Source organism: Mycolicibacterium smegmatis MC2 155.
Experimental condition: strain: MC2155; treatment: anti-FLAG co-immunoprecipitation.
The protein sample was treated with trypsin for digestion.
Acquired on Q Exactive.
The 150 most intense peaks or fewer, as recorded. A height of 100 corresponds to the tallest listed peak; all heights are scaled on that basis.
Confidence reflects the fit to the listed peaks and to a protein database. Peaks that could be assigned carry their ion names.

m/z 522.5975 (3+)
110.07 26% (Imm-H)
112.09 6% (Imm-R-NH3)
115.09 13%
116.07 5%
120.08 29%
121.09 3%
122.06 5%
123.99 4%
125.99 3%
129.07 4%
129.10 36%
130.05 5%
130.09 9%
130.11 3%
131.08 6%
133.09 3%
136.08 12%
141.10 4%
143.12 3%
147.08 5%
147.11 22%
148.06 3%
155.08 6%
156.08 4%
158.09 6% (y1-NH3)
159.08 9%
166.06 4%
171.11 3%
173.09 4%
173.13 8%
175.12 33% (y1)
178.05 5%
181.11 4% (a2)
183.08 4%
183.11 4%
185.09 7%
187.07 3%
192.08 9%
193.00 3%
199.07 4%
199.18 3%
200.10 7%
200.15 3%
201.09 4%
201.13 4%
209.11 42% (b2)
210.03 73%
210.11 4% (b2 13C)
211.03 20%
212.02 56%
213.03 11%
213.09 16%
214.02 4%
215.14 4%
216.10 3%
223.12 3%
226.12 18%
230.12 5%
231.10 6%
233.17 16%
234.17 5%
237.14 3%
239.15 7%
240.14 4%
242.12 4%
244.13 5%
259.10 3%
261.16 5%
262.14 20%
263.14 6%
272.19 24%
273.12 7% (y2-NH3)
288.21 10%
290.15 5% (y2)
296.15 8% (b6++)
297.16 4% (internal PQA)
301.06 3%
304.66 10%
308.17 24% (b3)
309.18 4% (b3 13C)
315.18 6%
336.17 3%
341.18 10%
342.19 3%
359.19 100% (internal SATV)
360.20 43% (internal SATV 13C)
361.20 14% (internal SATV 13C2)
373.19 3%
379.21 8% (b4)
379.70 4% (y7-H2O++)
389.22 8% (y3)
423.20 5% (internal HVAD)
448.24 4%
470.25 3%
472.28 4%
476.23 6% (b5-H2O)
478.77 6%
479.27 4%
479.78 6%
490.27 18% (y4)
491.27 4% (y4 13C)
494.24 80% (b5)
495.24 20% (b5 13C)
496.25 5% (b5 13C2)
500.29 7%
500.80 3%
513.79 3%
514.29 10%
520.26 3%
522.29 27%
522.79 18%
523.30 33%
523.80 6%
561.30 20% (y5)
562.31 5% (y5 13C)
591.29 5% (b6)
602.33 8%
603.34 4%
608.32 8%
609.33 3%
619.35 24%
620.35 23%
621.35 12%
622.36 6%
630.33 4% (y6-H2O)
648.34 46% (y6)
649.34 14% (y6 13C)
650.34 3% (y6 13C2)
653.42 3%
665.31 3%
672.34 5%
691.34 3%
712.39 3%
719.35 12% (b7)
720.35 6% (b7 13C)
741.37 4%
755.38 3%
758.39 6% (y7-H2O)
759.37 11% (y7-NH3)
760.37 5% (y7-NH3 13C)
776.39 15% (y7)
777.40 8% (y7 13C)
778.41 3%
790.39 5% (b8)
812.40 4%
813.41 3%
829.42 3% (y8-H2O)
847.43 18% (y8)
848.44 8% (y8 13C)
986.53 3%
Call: AHVADPQAQSATVDR - 99%
Calculated monoisotopic mass: 1564.7594 Da
Precursor error: +7.2 ppm
Explained intensity: 43%
Source protein: ATP synthase subunit b-delta (atpFH, A0R203)
Organism: Mycolicibacterium smegmatis
Measured neutral mass: 1564.771 Da
Stretches of unproven order: A1-H2